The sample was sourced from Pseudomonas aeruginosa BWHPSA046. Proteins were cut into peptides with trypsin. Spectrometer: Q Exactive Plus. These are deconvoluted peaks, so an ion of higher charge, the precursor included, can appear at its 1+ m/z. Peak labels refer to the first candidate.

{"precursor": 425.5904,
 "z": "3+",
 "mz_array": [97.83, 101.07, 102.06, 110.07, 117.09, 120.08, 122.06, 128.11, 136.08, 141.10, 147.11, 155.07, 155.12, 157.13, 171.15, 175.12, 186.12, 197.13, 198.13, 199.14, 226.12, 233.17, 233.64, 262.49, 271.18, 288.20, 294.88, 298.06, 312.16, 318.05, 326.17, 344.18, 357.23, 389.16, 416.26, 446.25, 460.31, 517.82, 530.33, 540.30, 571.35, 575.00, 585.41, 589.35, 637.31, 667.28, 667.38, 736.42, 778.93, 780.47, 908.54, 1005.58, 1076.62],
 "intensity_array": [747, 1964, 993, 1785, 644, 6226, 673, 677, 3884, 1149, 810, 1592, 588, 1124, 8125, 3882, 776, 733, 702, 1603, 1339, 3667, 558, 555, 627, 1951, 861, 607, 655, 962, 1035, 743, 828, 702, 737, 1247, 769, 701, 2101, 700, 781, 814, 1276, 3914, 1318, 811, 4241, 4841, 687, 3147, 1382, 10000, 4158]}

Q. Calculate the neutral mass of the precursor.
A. Mass (neutral) 1273.749 Da, computed as (m/z − 1.00728) × 3.

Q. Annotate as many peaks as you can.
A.
- 175.12: y1 +R
- 288.20: y2 +L
- 530.33: y4 +IE
- 667.38: y5 +H
- 780.47: y6 +I
- 908.54: y7 +Q
- 1005.58: y8 +P
- 1076.62: y9 +A
- 199.14: b2 +VV
- 271.18: y2-NH3
- 446.25: y7-NH3^2
- 171.15: a2
- 198.13: PQ-CO internal
- 226.12: PQ internal
- 101.07: imm(Q)
- 102.06: imm(E)
- 110.07: imm(H)

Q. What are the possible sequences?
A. VVAPQIHIELR - 0.99

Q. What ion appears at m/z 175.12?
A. For m/z 175.12, the assignment is y1: the last residue (R), charge 1+.

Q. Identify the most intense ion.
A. Peak m/z 1005.58 -> y8: the last 8 residues (PQIHIELR), charge 1+.

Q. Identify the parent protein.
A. Siroheme synthase (cysG, Q9I0M7), residues 40 to 50.